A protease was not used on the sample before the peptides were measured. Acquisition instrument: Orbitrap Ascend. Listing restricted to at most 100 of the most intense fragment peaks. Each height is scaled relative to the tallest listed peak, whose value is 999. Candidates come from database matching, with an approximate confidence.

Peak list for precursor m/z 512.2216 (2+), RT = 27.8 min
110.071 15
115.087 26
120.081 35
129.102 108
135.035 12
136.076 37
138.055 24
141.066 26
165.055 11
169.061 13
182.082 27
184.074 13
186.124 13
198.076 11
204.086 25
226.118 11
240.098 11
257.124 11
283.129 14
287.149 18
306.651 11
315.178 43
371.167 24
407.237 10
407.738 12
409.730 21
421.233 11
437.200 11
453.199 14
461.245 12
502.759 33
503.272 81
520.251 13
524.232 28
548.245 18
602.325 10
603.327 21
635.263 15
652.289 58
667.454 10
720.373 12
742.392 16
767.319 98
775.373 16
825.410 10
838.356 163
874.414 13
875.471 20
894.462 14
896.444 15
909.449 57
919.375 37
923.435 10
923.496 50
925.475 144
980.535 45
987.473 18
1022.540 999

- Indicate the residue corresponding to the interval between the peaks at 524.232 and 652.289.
  The gap amounts to 128.057; the matching residue is glutamine (Q) at residue mass 128.059.

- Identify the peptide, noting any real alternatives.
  {"NAADQSRMM": "very strong, 99%"}

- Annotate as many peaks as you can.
  437.20 -> y3 | 524.23 -> y4 | 652.29 -> y5 | 767.32 -> y6 | 838.36 -> y7 | 257.12 -> b3 | 635.26 -> y5-NH3 | 169.06 -> b2-NH3 | 240.10 -> b3-NH3

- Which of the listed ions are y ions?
  y3, y4, y5, y6 and y7.

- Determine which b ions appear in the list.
  b3.

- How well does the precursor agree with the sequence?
  Calc. m/z 512.2210, error +1.3 ppm.

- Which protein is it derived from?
  ER membrane protein complex subunit 3 (EMC3, Q9P0I2), residues 191 to 199.